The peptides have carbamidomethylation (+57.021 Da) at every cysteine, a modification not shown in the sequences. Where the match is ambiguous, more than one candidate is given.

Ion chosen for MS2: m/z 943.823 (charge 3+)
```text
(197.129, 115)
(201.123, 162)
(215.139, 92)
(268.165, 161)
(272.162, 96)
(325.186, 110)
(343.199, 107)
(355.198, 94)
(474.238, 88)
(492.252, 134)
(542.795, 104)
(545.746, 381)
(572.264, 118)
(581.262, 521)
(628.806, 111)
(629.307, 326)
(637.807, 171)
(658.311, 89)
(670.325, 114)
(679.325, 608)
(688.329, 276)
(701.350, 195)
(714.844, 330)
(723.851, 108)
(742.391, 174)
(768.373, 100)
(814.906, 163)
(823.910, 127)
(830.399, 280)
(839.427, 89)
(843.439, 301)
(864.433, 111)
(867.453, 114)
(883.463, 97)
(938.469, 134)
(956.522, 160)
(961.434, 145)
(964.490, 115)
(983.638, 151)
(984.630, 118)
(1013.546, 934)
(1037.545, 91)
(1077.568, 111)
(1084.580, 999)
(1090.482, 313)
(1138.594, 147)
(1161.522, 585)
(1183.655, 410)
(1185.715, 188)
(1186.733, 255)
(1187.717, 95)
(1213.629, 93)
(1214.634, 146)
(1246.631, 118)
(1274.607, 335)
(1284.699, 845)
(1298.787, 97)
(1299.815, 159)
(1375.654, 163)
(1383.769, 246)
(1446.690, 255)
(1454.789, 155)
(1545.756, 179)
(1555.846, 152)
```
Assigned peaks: 492.252 (y4); 629.307 (y5); 742.391 (y6); 843.439 (y7); 956.522 (y8); 1013.546 (y9); 1084.580 (y10); 542.795 (y10++); 1183.655 (y11); 1284.699 (y12); 1383.769 (y13); 1454.789 (y14); 1555.846 (y15); 830.399 (b8); 961.434 (b9); 1090.482 (b10); 545.746 (b10++); 1161.522 (b11); 581.262 (b11++); 1274.607 (b12); 637.807 (b12++); 1375.654 (b13); 688.329 (b13++); 1446.690 (b14); 723.851 (b14++); 1545.756 (b15); 823.910 (b16++); 474.238 (y4-H2O); 572.264 (b11-H2O++); 628.806 (b12-H2O++); 679.325 (b13-H2O++); 714.844 (b14-H2O++); 814.906 (b16-H2O++); 864.433 (b17-H2O++); 197.129 (internal LT-H2O); 201.123 (internal VT); 215.139 (internal LT); 272.162 (internal TAV); 343.199 (internal AGLT)
Peptide matches:
  TADRTGVEMEALTAVTVAGLTLHDMVK [99%]
Modified residues: none
Monoisotopic mass: 2828.4412 Da
Bonds covered: 16 of 26
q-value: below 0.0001
Protein: Cyclic pyranopterin monophosphate synthase (moaC, Q0RC12)
Neutral mass: 2828.447 Da

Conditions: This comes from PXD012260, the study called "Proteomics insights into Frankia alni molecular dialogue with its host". The sample was taken from Frankia alni ACN14a. Sample conditions: strain: ACN14a. Protein cleavage by trypsin. Instrument of acquisition: Q Exactive.